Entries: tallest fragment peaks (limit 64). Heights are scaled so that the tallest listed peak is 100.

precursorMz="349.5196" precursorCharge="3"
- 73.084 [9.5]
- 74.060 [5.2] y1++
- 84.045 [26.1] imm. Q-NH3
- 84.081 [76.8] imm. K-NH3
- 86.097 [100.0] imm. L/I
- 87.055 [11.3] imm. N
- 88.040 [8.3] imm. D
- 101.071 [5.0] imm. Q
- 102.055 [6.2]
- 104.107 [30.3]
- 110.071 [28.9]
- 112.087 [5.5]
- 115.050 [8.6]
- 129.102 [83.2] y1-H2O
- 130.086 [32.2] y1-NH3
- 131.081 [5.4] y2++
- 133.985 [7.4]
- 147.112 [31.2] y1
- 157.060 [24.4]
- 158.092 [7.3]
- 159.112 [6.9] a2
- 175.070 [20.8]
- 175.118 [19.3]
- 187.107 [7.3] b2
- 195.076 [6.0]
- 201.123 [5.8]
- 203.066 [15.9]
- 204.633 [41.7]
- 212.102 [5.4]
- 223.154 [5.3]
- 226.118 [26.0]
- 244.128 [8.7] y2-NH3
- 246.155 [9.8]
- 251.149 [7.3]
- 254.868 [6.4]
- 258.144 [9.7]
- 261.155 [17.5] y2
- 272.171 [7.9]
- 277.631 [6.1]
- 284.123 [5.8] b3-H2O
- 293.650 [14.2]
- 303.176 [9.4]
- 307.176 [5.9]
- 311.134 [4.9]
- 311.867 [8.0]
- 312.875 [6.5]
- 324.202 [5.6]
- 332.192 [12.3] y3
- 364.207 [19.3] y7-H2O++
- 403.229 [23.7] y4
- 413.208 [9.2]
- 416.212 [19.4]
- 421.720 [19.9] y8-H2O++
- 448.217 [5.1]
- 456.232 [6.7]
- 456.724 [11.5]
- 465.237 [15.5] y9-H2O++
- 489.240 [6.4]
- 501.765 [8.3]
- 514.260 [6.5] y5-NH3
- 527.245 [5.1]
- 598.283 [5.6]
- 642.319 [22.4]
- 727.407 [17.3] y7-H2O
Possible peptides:
- VSDLTQAANK 98%
Molecular formula: C43H75N13O17
Explained intensity: 53%
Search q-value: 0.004
Source protein: Desmin (Des, P31001)
Precursor neutral mass: 1045.537 Da
Residues whose order the peaks leave open: V1-S2, D3-Q6

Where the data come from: The sample analysed here came from Mus musculus. Recorded for this sample: genotype: wild type; treatment: anti-MCCA antibody pull-down. Proteins were proteolysed with trypsin. Note that the data were acquired on Q Exactive with HCD fragmentation.